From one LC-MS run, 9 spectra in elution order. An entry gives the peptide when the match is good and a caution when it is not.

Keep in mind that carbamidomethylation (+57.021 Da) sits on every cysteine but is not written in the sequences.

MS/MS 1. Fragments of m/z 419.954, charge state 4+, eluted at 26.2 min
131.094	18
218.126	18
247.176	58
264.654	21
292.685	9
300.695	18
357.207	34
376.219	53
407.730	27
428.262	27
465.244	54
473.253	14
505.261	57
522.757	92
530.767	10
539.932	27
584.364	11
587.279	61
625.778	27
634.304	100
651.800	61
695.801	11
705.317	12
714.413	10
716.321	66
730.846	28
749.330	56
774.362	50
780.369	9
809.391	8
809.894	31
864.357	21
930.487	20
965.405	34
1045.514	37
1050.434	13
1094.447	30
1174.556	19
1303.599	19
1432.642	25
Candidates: unassigned
Precursor neutral mass: 1675.787 Da

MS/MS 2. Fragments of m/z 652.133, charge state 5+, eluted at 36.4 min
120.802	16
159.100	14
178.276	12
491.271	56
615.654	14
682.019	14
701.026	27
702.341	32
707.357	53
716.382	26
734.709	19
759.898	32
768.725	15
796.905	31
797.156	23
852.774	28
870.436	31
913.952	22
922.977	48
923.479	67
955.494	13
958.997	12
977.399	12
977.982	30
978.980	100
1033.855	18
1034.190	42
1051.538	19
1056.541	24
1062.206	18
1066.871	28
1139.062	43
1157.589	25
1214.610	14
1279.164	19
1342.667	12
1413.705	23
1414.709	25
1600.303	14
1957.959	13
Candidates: {"GSPTPSGTRPTTGQATPQSQQPPKPPEQSRR": 0.90}
Elemental formula: C135H222N46O48; Cleavages seen: 12 of 30; Precursor neutral mass: 3255.629 Da
Interpreted peaks: 159.10 -> z1 | 491.27 -> z8^2 | 716.38 -> z12^2 | 759.90 -> z13^2 | 922.98 -> z16^2 | 615.65 -> z16^3 | 682.02 -> z18^3 | 701.03 -> z19^3 | 734.71 -> z20^3 | 852.77 -> z23^3 | 702.34 -> c8 | 955.49 -> c10 | 1056.54 -> c11 | 1157.59 -> c12 | 1214.61 -> c13 | 1342.67 -> c14 | 1413.71 -> c15 | 707.36 -> c15^2 | 870.44 -> c18^2 | 913.95 -> c19^2 | 977.98 -> c20^2 | 1139.06 -> c23^2 | 1033.86 -> c30^3 | 923.48 -> z16^2 iso1 | 1034.19 -> c30^3 iso1 | 1414.71 -> c15 iso1

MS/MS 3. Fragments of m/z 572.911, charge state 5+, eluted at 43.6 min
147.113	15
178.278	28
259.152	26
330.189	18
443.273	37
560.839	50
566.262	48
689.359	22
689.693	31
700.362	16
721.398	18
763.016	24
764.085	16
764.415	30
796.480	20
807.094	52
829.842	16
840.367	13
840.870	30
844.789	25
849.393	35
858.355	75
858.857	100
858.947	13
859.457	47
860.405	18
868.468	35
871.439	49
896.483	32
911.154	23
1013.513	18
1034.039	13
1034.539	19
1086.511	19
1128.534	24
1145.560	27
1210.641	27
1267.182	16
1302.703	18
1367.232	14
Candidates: no confident match
Precursor neutral mass: 2859.519 Da

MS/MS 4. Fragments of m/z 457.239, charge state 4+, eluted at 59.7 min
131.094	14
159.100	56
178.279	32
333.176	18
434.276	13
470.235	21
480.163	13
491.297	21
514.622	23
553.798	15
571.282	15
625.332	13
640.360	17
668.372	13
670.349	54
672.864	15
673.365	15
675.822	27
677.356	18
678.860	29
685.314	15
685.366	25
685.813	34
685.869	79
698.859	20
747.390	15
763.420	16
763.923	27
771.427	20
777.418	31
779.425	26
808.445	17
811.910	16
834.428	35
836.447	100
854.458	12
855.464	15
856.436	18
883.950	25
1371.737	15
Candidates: unidentified
Precursor neutral mass: 1824.927 Da

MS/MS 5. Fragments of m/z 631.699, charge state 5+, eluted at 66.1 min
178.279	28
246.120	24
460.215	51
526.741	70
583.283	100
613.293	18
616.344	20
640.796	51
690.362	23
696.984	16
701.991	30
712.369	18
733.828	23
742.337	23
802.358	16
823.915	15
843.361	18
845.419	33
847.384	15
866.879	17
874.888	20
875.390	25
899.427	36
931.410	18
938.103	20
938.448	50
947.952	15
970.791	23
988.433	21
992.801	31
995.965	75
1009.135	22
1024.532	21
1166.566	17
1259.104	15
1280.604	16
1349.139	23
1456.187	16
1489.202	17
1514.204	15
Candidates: {"YLPPQTVDHINQEHEGDLEPQTHDVDK": 0.90}
Elemental formula: C136H204N38O49; Cleavages seen: 11 of 26; Precursor neutral mass: 3153.459 Da
Interpreted peaks: 613.29 -> y5 | 246.12 -> z2 | 460.22 -> z4 | 526.74 -> z9^2 | 583.28 -> z10^2 | 640.80 -> z11^2 | 733.83 -> z13^2 | 802.36 -> z14^2 | 866.88 -> z15^2 | 742.34 -> z19^3 | 847.38 -> z22^3 | 616.34 -> c5 | 712.37 -> c12^2 | 845.42 -> c14^2 | 938.45 -> c16^2 | 995.97 -> c17^2 | 899.43 -> c23^3 | 970.79 -> c25^3 | 1009.14 -> c26^3 | 1166.57 -> z10+H

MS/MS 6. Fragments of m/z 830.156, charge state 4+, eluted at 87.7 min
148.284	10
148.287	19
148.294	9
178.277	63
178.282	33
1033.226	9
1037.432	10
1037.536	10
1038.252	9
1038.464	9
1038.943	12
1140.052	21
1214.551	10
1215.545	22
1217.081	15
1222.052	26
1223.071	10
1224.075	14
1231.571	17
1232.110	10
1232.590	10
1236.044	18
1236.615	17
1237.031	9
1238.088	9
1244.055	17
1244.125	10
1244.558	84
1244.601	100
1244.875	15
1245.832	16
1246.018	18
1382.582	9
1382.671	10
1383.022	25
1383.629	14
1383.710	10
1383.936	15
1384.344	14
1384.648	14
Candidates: no reliable match
Precursor neutral mass: 3316.595 Da

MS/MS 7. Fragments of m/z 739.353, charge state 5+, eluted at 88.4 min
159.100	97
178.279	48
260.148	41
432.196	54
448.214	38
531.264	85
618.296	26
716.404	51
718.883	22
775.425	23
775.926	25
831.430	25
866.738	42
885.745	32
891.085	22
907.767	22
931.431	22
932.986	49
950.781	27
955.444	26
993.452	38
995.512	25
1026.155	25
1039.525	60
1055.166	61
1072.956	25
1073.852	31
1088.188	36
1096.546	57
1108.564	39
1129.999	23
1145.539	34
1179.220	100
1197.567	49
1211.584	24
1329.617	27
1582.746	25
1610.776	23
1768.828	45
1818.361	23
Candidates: {"SEINRVDAHGNILLAPM[Oxidation]DVHNEM[Oxidation]NEVAGSVGDTR": 0.90}
Elemental formula: C151H246N48O56S2; Cleavages seen: 14 of 33; Precursor neutral mass: 3691.729 Da
Interpreted peaks: 448.21 -> y4 | 159.10 -> z1 | 260.15 -> z2 | 432.20 -> z4 | 531.26 -> z5 | 618.30 -> z6 | 1072.96 -> z20^2 | 866.74 -> z24^3 | 885.75 -> z25^3 | 931.43 -> z26^3 | 993.45 -> z28^3 | 716.40 -> c6 | 831.43 -> c7 | 1039.53 -> c9 | 1096.55 -> c10 | 718.88 -> c13^2 | 775.43 -> c14^2 | 932.99 -> c17^2 | 1108.56 -> c20^2 | 1026.16 -> c28^3 | 1055.17 -> c29^3 | 1088.19 -> c30^3 | 1145.54 -> c32^3 | 1179.22 -> c33^3 | 775.93 -> c14^2 iso1

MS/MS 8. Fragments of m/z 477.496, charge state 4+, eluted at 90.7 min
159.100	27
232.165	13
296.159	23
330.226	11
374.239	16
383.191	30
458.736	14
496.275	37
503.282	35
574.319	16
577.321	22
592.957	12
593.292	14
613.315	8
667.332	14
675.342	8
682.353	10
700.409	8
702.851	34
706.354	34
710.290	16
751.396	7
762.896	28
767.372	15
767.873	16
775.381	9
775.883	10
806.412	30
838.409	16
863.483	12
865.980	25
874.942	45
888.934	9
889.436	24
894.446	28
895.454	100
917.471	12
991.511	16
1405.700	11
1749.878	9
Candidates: not identified
Precursor neutral mass: 1905.955 Da

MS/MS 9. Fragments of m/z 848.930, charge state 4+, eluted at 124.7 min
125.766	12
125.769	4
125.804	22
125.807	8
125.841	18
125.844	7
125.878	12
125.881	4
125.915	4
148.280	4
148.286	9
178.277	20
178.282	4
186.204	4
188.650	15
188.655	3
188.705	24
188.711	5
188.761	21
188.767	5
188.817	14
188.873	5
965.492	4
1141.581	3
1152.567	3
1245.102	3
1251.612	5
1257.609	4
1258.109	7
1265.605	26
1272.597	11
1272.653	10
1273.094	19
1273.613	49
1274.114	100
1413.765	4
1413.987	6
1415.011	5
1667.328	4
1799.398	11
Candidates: {"[Gln->pyro-Glu]-QPPQLSQKPSFVTFRGEPAEGFNHLVVDER": 0.60}
Precursor neutral mass: 3391.691 Da
Interpreted peaks: 965.49 -> z8 | 1141.58 -> c21^2

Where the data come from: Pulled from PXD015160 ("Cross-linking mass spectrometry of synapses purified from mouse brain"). The sample derives from Mus musculus. Sample conditions: material: hippocampal synaptosomes; treatment: DSSO cross-linking. The enzyme used for digestion was trypsin. Peptides were fragmented with ETD and the spectra were recorded on LTQ Orbitrap.